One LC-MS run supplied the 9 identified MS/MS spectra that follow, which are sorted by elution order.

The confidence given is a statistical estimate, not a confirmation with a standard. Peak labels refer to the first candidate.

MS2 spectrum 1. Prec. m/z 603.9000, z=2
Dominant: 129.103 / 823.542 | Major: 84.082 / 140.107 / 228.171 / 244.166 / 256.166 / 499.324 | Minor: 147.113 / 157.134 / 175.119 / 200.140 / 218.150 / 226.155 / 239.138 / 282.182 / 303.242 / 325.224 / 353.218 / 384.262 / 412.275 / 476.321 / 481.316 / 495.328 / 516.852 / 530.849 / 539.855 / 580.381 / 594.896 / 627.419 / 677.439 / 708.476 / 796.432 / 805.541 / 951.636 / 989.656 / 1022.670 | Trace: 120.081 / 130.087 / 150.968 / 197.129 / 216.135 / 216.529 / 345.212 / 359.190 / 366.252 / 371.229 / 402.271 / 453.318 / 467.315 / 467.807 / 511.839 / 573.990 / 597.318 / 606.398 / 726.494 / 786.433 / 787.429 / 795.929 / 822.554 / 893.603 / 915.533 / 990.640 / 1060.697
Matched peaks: 84.082 = imm. K-NH3 | 129.103 = y1-H2O+ | 130.087 = y1-NH3+ | 147.113 = y1+ | 157.134 = a1+ | 197.129 = PV internal | 200.140 = y2-H2O+ | 218.150 = y2+ | 226.155 = KP internal | 228.171 = a2+ | 239.138 = b2-NH3+ | 256.166 = b2+ | 282.182 = b5-NH3++ | 325.224 = KPV internal | 353.218 = PK(prop)A internal | 366.252 = b3-H2O+ | 384.262 = b3+ | 402.271 = y3+ | 412.275 = y7++ | 453.318 = a4+ | 467.807 = y8-NH3++ | 476.321 = y8++ | 481.316 = b4+ | 495.328 = b8++ | 499.324 = y4+ | 511.839 = y9++ | 530.849 = b9++ | 580.381 = b5+ | 594.896 = precursor-H2O++ | 606.398 = PVKPK(prop) internal | 627.419 = y5+ | 677.439 = PVKPK(prop)A internal | 708.476 = b6+ | 726.494 = y6+ | 823.542 = y7+ | 951.636 = y8+ | 989.656 = b8+ | 1022.670 = y9+ | 1060.697 = b9+
Proposed peptides:
#1 K(prop)AKPVKPK(prop)AK, fairly high, 90%
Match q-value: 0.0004 | Protein's organism: Homo sapiens | Stretches of unproven order: none

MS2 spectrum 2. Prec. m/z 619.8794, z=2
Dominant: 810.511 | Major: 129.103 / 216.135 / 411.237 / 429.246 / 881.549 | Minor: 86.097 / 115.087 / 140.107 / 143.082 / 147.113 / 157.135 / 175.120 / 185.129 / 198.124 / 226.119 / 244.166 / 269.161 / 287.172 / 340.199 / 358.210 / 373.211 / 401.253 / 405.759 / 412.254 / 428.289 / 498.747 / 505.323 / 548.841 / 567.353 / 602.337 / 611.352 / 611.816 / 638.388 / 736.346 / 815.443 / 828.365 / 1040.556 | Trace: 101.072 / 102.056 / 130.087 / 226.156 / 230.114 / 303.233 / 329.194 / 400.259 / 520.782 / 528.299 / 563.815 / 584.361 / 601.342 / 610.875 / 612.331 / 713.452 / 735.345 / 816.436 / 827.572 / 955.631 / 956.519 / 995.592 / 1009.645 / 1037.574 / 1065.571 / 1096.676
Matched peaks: 115.087 = a2+ | 129.103 = y1-H2O+ | 130.087 = y1-NH3+ | 143.082 = b2+ | 147.113 = y1+ | 198.124 = SK-H2O internal | 216.135 = SK internal | 226.156 = y2-H2O+ | 230.114 = b3+ | 244.166 = y2+ | 269.161 = ASK-H2O internal | 287.172 = ASK internal | 340.199 = b4-H2O+ | 358.210 = b4+ | 401.253 = a5+ | 405.759 = y6++ | 411.237 = b5-H2O+ | 428.289 = y3+ | 429.246 = b5+ | 505.323 = y8++ | 548.841 = y9++ | 567.353 = PTK(prop)K(prop) internal | 584.361 = y10++ | 610.875 = precursor-H2O++ | 713.452 = y5+ | 810.511 = y6+ | 881.549 = y7+ | 995.592 = b9+ | 1009.645 = y8+ | 1096.676 = y9+
Proposed peptides:
#1 AASKAPTK(prop)K(prop)PK, fairly high, 90%
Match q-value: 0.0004 | Protein's organism: Homo sapiens | Stretches of unproven order: T7-K8

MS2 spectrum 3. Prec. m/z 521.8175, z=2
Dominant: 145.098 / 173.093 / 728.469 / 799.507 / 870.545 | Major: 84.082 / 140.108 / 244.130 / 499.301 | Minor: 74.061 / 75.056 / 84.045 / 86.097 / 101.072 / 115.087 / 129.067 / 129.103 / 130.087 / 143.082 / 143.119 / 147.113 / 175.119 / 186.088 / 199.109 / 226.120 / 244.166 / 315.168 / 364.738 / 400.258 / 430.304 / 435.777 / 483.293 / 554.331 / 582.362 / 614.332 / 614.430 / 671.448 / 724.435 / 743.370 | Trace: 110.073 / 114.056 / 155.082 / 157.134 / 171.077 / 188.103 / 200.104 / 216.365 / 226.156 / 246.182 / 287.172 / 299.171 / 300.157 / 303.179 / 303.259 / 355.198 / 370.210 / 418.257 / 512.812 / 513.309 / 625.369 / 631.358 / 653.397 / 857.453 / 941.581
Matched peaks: 74.061 = a1+ | 84.082 = imm. K-NH3 | 101.072 = AG-CO internal | 115.087 = AA-CO internal | 129.067 = AG internal | 129.103 = y1-H2O+ | 130.087 = y1-NH3+ | 143.082 = AA internal | 145.098 = a2+ | 147.113 = y1+ | 155.082 = b2-H2O+ | 173.093 = b2+ | 186.088 = AGG internal | 200.104 = AAG internal | 226.120 = b3-H2O+ | 244.130 = b3+ | 246.182 = y2+ | 287.172 = a4+ | 299.171 = GGK(prop) internal | 315.168 = b4+ | 364.738 = y6++ | 370.210 = AGGK(prop) internal | 400.258 = y7++ | 430.304 = y3+ | 435.777 = y8++ | 483.293 = GGK(prop)K(prop) internal | 512.812 = precursor-H2O++ | 513.309 = precursor-NH3++ | 614.430 = y4+ | 671.448 = y5+ | 728.469 = y6+ | 799.507 = y7+ | 870.545 = y8+ | 941.581 = y9+
Proposed peptides:
#1 TAAAGGK(prop)K(prop)VK, fairly high, 90%
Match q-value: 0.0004 | Protein's organism: Homo sapiens | Stretches of unproven order: none

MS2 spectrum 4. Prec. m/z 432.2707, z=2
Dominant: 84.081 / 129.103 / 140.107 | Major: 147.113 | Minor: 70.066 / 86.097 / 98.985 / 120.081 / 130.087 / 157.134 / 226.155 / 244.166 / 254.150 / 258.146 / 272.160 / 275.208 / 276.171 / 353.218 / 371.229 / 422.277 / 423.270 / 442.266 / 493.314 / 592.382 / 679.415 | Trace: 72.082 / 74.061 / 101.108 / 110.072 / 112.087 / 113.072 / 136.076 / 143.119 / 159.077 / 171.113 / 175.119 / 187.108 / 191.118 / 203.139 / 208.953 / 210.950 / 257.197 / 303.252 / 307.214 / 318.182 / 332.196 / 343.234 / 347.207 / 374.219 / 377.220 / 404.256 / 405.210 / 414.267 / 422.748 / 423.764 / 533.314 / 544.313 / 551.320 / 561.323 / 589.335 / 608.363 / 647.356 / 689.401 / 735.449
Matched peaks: 72.082 = imm. V | 84.081 = imm. K-NH3 | 101.108 = imm. K | 120.081 = imm. F | 129.103 = y1-H2O+ | 130.087 = y1-NH3+ | 147.113 = y1+ | 157.134 = a1+ | 244.166 = a2+ | 254.150 = b2-H2O+ | 257.197 = y2-H2O+ | 258.146 = SVA internal | 272.160 = b2+ | 275.208 = y2+ | 318.182 = VAF internal | 343.234 = a3+ | 347.207 = AFK internal | 353.218 = b3-H2O+ | 371.229 = b3+ | 405.210 = SVAF internal | 422.277 = y3+ | 423.270 = precursor-H2O++ | 442.266 = b4+ | 493.314 = y4+ | 589.335 = b5+ | 592.382 = y5+ | 679.415 = y6+
Proposed peptides:
#1 K(prop)SVAFKK, fairly high, 85%
#2 (prop)-KSVAFKK, very low, 5%
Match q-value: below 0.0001 | Protein's organism: Homo sapiens | Stretches of unproven order: none

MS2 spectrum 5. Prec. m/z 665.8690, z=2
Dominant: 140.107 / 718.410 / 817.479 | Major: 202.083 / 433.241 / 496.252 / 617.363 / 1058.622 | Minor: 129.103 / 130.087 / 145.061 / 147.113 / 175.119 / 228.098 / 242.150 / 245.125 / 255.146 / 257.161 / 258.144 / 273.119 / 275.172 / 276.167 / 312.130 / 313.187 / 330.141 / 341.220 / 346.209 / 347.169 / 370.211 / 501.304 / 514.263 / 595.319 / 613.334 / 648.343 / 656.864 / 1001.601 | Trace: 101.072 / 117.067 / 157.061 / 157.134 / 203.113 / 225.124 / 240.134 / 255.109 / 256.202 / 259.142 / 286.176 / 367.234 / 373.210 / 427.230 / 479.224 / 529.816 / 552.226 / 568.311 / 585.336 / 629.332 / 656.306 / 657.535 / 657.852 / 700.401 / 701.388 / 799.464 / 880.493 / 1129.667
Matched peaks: 101.072 = imm. Q | 117.067 = a2+ | 129.103 = y1-H2O+ | 130.087 = y1-NH3+ | 145.061 = b2+ | 147.113 = y1+ | 202.083 = b3+ | 242.150 = GK(prop) internal | 245.125 = a4+ | 255.109 = b4-H2O+ | 257.161 = y2-H2O+ | 258.144 = y2-NH3+ | 273.119 = b4+ | 275.172 = y2+ | 286.176 = TK(prop) internal | 312.130 = b5-H2O+ | 313.187 = AGK(prop) internal | 330.141 = b5+ | 341.220 = GK(prop)V internal | 346.209 = y3+ | 370.211 = GAGK(prop) internal | 373.210 = TK(prop)S internal | 433.241 = y4+ | 496.252 = b6-H2O+ | 501.304 = y8++ | 514.263 = b6+ | 529.816 = y9++ | 585.336 = y11-NH3++ | 595.319 = b7-H2O+ | 613.334 = b7+ | 617.363 = y5+ | 656.864 = precursor-H2O++ | 700.401 = y6-H2O+ | 701.388 = y6-NH3+ | 718.410 = y6+ | 799.464 = y7-H2O+ | 817.479 = y7+ | 880.493 = b9-H2O+ | 1001.601 = y8+ | 1058.622 = y9+ | 1129.667 = y10+
Proposed peptides:
#1 SGGAGK(prop)VTK(prop)SAQK, fairly high, 90%
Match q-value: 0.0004 | Protein's organism: Homo sapiens | Stretches of unproven order: S1-G2

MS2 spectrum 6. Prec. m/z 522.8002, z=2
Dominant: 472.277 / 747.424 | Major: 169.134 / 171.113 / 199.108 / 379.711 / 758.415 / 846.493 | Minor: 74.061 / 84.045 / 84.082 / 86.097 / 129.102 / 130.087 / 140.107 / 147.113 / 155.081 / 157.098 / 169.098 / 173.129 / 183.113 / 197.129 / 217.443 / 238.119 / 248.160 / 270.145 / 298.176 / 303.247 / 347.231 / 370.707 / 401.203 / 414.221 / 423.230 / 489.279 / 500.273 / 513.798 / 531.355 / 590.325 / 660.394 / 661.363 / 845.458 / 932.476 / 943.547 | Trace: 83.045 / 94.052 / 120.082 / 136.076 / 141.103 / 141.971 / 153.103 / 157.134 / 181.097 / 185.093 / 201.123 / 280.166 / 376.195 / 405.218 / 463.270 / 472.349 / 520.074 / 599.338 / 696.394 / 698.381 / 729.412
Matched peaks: 74.061 = a1+ | 84.045 = imm. E-H2O | 84.082 = imm. K-NH3 | 129.102 = y1-H2O+ | 130.087 = y1-NH3+ | 147.113 = y1+ | 169.134 = PV-CO internal | 171.113 = a2+ | 173.129 = VT-CO internal | 181.097 = b2-H2O+ | 183.113 = VT-H2O internal | 197.129 = PV internal | 199.108 = b2+ | 201.123 = VT internal | 248.160 = y2+ | 280.166 = b3-H2O+ | 298.176 = b3+ | 347.231 = y3+ | 401.203 = SEK(prop) internal | 463.270 = y8-H2O++ | 472.277 = y8++ | 500.273 = VSEK(prop) internal | 513.798 = precursor-H2O++ | 531.355 = y4+ | 660.394 = y5+ | 696.394 = PVSEK(prop)V internal | 729.412 = y6-H2O+ | 747.424 = y6+ | 846.493 = y7+ | 943.547 = y8+
Proposed peptides:
#1 TPVSEK(prop)VTK, fairly high, 90%
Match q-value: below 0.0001 | Protein's organism: Bos taurus | Stretches of unproven order: none

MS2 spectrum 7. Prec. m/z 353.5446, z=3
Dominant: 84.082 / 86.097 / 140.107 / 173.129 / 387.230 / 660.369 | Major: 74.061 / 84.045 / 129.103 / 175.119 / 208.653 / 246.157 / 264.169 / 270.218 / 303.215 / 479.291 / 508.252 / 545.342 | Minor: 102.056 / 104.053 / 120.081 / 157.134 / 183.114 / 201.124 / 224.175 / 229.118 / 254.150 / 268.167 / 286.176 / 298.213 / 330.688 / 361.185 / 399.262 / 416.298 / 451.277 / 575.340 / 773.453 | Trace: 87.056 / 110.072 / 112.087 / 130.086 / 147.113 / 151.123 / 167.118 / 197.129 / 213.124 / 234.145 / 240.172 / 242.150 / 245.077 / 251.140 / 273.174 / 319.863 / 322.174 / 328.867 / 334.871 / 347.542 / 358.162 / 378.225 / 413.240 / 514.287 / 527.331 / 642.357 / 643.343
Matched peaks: 74.061 = a1+ | 84.045 = imm. E-H2O | 84.082 = imm. K-NH3 | 86.097 = imm. L/I | 102.056 = imm. E | 112.087 = imm. R-NH3 | 175.119 = y1+ | 201.124 = LD-CO internal | 208.653 = y3++ | 229.118 = LD internal | 245.077 = DE internal | 264.169 = y4-H2O++ | 268.167 = b2-H2O+ | 270.218 = K(prop)L-CO internal | 273.174 = y4++ | 286.176 = b2+ | 298.213 = K(prop)L internal | 303.215 = y2+ | 319.863 = y7+++ | 330.688 = y5++ | 347.542 = precursor-H2O+++ | 358.162 = LDE internal | 378.225 = y6-H2O++ | 387.230 = y6++ | 399.262 = b3+ | 413.240 = K(prop)LD internal | 416.298 = y3+ | 479.291 = y7++ | 514.287 = b4+ | 527.331 = y4-H2O+ | 545.342 = y4+ | 642.357 = y5-H2O+ | 643.343 = y5-NH3+ | 660.369 = y5+ | 773.453 = y6+
Proposed peptides:
#1 TK(prop)LDELKR, fairly high, 90%
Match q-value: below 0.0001 | Stretches of unproven order: none

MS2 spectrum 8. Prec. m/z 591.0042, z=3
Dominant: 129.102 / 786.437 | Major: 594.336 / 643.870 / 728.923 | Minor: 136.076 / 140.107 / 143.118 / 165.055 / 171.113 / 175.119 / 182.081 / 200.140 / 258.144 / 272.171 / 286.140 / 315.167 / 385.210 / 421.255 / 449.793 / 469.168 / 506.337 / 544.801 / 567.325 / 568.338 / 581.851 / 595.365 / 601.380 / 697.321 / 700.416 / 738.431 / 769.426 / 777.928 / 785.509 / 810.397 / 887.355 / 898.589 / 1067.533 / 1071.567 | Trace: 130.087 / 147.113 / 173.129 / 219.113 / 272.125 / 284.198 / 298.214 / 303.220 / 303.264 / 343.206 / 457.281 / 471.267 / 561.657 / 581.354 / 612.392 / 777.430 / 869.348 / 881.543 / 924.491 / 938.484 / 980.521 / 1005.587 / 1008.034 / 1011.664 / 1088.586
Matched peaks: 143.118 = GL-CO internal | 171.113 = GL internal | 175.119 = y1+ | 200.140 = b2+ | 272.171 = y2+ | 286.140 = DGL internal | 315.167 = b3+ | 385.210 = DGLV internal | 471.267 = y8++ | 544.801 = y9++ | 567.325 = y15+++ | 594.336 = y10++ | 643.870 = y11++ | 700.416 = y12++ | 728.923 = y13++ | 777.430 = y14-H2O++ | 777.928 = y14-NH3++ | 786.437 = y14++ | 1071.567 = y9-NH3+ | 1088.586 = y9+
Proposed peptides:
#1 AKDGLVVFGK(prop)NSARPR, fairly high, 85%
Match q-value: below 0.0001 | Protein's organism: Homo sapiens | Stretches of unproven order: G9-R14

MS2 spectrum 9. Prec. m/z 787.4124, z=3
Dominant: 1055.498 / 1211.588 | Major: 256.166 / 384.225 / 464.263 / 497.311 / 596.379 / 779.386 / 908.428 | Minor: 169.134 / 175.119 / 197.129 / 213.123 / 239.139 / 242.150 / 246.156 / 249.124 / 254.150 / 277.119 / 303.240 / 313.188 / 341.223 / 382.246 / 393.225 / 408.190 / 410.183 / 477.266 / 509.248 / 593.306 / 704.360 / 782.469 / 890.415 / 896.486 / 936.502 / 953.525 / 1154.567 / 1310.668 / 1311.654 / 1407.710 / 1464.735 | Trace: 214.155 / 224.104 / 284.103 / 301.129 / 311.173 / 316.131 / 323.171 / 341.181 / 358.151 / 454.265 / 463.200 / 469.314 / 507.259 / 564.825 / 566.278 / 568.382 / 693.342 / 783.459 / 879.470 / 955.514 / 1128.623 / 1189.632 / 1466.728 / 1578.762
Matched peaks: 169.134 = PV-CO internal | 175.119 = y1+ | 197.129 = PV internal | 214.155 = QI-CO internal | 239.139 = b2-NH3+ | 242.150 = QI internal | 246.156 = y2+ | 249.124 = FE-CO internal | 254.150 = GPV internal | 256.166 = b2+ | 277.119 = FE internal | 301.129 = WN internal | 311.173 = GPVG internal | 313.188 = K(prop)Q internal | 316.131 = EW internal | 358.151 = WNG internal | 384.225 = b3+ | 393.225 = y3+ | 463.200 = FEW internal | 464.263 = y4+ | 469.314 = a4+ | 477.266 = b8++ | 497.311 = b4+ | 568.382 = a5+ | 593.306 = y5+ | 596.379 = b5+ | 704.360 = y12++ | 779.386 = y6+ | 879.470 = b7-NH3+ | 890.415 = y7-H2O+ | 908.428 = y7+ | 936.502 = b8-NH3+ | 953.525 = b8+ | 1055.498 = y8+ | 1154.567 = y9+ | 1189.632 = b11-NH3+ | 1211.588 = y10+ | 1310.668 = y11+ | 1407.710 = y12+ | 1464.735 = y13+ | 1578.762 = y14+
Proposed peptides:
#1 AK(prop)QIVWNGPVGVFEWEAFAR, fairly high, 90%
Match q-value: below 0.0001 | Protein's organism: Homo sapiens | Stretches of unproven order: A1-K2

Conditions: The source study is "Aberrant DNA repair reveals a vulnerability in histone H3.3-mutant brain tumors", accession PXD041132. Species of origin: Homo sapiens. Sample conditions: strain: U2OS; material: cells (histone gel bands from total extract). Protease used: trypsin. Tandem mass spectra were obtained on Q Exactive HF by means of HCD fragmentation.